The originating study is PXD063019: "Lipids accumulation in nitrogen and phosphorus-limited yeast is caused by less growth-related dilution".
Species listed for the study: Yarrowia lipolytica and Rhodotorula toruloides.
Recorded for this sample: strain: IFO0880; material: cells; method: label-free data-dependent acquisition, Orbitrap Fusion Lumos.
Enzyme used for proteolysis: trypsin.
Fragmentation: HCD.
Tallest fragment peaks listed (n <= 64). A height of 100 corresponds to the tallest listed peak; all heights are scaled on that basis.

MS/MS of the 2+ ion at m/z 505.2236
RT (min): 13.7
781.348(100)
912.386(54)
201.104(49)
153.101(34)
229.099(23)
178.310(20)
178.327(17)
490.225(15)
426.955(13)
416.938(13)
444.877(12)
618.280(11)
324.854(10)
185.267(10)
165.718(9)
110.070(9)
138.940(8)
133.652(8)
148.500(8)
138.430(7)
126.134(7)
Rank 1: PMYQNGGDK
How sure: near certain, 99%
Modifications: none; Formula: C42H64N12O15S; Theoretical neutral mass: 1008.4335 Da; Share of listed intensity explained: 57%; Backbone bonds with an ion: 4 of 8; Measured neutral mass: 1008.433 Da
Fragment annotation: 201.104 is a(2), 229.099 is b(2), 490.225 is y(5), 618.280 is y(6), 781.348 is y(7), 912.386 is y(8)